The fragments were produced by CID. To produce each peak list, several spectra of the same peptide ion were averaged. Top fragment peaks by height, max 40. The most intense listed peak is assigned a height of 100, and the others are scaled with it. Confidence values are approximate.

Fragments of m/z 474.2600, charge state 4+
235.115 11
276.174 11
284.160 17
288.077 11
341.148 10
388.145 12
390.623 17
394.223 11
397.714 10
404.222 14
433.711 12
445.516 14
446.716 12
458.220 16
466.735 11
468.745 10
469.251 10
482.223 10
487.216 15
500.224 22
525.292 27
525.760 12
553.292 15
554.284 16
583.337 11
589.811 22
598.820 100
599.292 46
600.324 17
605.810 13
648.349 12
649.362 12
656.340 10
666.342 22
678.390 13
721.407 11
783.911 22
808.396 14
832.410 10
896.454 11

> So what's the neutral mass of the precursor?
1893.011 Da; that is (m/z − 1.00728) times 4.

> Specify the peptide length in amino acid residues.
The peptide has 17 residues.

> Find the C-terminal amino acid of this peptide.
K (lysine).

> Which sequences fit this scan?
#1 IVDGDVVFLNRPPSTHK (prob. 0.99)

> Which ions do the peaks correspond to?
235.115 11 n/a
276.174 11 n/a
284.160 17 y2
288.077 11 internal DGD
341.148 10 n/a
388.145 12 n/a
390.623 17 n/a
394.223 11 n/a
397.714 10 n/a
404.222 14 n/a
433.711 12 n/a
445.516 14 n/a
446.716 12 n/a
458.220 16 n/a
466.735 11 n/a
468.745 10 y8²⁺
469.251 10 y8²⁺+i
482.223 10 b5-H2O
487.216 15 n/a
500.224 22 b5
525.292 27 y9²⁺
525.760 12 n/a
553.292 15 n/a
554.284 16 n/a
583.337 11 n/a
589.811 22 y10-H2O²⁺
598.820 100 y10²⁺
599.292 46 b6
600.324 17 n/a
605.810 13 b11-H2O²⁺
648.349 12 y11²⁺
649.362 12 n/a
656.340 10 n/a
666.342 22 y6
678.390 13 n/a
721.407 11 n/a
783.911 22 y14²⁺
808.396 14 n/a
832.410 10 y15-H2O²⁺
896.454 11 n/a

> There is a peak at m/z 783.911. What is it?
The annotation at m/z 783.911 is y14²⁺, which stands for the last 14 residues (GDVVFLNRPPSTHK), charge 2+.